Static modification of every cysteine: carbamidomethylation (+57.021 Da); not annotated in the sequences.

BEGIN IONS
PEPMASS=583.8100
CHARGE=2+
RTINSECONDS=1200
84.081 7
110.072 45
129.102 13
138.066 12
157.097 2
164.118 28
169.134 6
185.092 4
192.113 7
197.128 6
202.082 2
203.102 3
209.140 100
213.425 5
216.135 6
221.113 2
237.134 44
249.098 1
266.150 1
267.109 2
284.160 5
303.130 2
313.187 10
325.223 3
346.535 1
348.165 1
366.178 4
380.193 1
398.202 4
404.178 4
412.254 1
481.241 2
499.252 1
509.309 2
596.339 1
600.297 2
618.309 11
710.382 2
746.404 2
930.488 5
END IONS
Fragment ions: a2 209.140; imm H 110.072; b2 237.134; y6 618.309; int. PSK 313.187; imm K-NH3 84.081; int. VP-CO 169.134; int. SK 216.135; int. VP 197.128; y9 930.488; int. VPS 284.160; y4-H2O 404.178; int. PVSN 398.202; int. PS 185.092; y2-H2O 203.102; int. KPV 325.223; int. SNT 303.130; y6-H2O 600.297; int. PS-CO 157.097; y7 746.404; int. PSKPV 509.309; int. SN 202.082; y2 221.113; int. PVSNT 499.252; int. VPSK 412.254; int. PSKPVS 596.339; int. VPS-H2O 266.150
Shortlist:
- HVPSKPVSNTT	60%
Measured neutral mass: 1165.605 Da

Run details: Species of origin: Saccharomyces cerevisiae. The protease here was trypsin. Instrument used: Q Exactive HF.